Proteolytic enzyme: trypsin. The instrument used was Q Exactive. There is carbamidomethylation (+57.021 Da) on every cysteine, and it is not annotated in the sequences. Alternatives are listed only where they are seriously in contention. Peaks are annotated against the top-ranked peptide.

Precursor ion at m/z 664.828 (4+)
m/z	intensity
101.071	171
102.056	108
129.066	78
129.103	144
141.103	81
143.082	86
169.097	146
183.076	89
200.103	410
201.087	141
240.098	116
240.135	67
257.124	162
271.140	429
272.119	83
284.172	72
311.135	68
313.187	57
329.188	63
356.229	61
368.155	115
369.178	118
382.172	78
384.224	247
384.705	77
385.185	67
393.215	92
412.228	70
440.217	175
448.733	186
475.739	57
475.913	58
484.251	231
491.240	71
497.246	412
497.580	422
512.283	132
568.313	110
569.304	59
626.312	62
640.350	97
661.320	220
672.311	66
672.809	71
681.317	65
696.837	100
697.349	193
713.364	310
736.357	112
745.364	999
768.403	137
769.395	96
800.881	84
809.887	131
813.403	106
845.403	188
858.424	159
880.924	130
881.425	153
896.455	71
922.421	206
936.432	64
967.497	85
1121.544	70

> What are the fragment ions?
284.172 [y2], 412.228 [y3], 922.421 [y7], 1121.544 [y9], 661.320 [y11^2+], 696.837 [y12^2+], 745.364 [y13^2+], 497.246 [y13^3+], 809.887 [y14^2+], 845.403 [y15^2+], 880.924 [y16^2+], 200.103 [b2], 271.140 [b3], 384.224 [b4], 512.283 [b5], 768.403 [b7], 896.455 [b8], 967.497 [b9], 129.103 [y1-H2O], 858.424 [y7-CH4SO], 713.364 [y13-CH4SO^2+], 736.357 [y13-H2O^2+], 800.881 [y14-H2O^2+], 813.403 [y15-CH4SO^2+], 936.432 [y17-NH3^2+], 183.076 [b2-NH3], 356.229 [a4], 141.103 [int PA-CO], 143.082 [int AA], 169.097 [int PA], 201.087 [int AE], 240.135 [int PAA], 257.124 [int QQ], 313.187 [int QAL], 369.178 [int AAEP], 385.185 [int QQQ], 440.217 [int PAAEA], 568.313 [int PAAEAK], 101.071 [Imm-Q], 102.056 [Imm-E], 497.580 [y13^3+ iso1], 881.425 [y16^2+ iso1]

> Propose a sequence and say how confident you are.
{"AQALQQQQAAEPAAEAKPM[Oxidation]HEQHK": "very strong, 99%"}